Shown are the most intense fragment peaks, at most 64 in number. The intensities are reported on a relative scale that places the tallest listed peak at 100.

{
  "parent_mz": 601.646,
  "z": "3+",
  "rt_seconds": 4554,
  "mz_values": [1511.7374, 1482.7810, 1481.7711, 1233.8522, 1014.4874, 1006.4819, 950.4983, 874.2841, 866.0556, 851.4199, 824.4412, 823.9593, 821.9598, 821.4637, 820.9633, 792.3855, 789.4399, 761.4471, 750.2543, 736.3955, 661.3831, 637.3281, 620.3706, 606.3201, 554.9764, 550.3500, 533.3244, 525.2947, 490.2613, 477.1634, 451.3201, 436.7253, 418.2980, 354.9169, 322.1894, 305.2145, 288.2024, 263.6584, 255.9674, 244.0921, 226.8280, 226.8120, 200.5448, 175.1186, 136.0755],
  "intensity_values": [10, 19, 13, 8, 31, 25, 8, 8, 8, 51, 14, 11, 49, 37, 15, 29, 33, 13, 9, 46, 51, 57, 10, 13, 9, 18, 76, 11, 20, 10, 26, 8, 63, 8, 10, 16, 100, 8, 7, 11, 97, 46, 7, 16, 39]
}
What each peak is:
- 175.1186: y1
- 288.2024: y2
- 490.2613: y4
- 637.3281: y5
- 736.3955: y6
- 851.4199: y7
- 1014.4874: y8
- 418.2980: b1
- 533.3244: b2
- 661.3831: b3
- 789.4399: b4
- 761.4471: a4
- 244.0921: internal-DQ
- 136.0755: imm Y
- 305.2145: whole tag
Proposed sequence: (+304.21)-IDQQYDVFSDIR
Probability correct: 99%
Matched intensity: 53%
Bond coverage: 10 of 11
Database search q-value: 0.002
Order taken from the database: S9-D10

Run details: Digestion protease: trypsin. The measurements were made on Orbitrap Fusion Lumos.